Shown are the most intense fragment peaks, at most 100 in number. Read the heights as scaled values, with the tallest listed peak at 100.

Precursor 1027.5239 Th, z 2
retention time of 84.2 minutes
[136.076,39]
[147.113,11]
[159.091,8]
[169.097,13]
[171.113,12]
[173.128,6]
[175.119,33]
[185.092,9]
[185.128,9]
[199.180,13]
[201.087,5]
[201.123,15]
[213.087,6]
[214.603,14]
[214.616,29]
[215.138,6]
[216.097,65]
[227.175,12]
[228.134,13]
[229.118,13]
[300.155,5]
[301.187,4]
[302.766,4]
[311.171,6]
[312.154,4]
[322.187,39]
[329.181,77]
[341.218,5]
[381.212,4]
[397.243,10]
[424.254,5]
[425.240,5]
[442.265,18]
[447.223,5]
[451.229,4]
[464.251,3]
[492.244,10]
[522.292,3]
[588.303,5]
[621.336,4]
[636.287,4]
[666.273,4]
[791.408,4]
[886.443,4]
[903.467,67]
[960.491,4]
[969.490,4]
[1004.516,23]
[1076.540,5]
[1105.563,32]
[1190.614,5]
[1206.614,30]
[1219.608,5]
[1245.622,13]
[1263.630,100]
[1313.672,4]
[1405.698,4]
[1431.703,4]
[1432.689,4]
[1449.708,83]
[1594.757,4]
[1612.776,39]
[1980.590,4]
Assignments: y1 at 175.119, y2 at 322.187, y3 at 451.229, y5 at 621.336, y8 at 903.467, y9 at 1004.516, y10 at 1105.563, y11 at 1206.614, y12 at 1263.630, y13 at 1449.708, y14 at 1612.776, b2 at 216.097, b3 at 329.181, b4 at 442.265, b6 at 791.408, y8-NH3 at 886.443, y12-H2O at 1245.622, y13-H2O at 1431.703, y13-NH3 at 1432.689, y14-H2O at 1594.757, b3-H2O at 311.171, b3-NH3 at 312.154, b4-H2O at 424.254, b4-NH3 at 425.240, b5-NH3 at 588.303, a3 at 301.187, int. GL at 171.113, int. LL-CO at 199.180, int. LL at 227.175, int. NL at 228.134, int. TTP at 300.155, int. NLL at 341.218, int. GLEF at 447.223, imm Y at 136.076, imm W at 159.091
Best hit: TNLLYWGTTTPNAGLEFR (very high)
PTMs: none
Elemental formula: C94H140N24O28
Measured neutral mass: 2053.033 Da
Stretches of unproven order: T1-N2, P11-A13, G14-L15

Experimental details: Enzymatic digestion was performed using trypsin. Instrument = Q Exactive.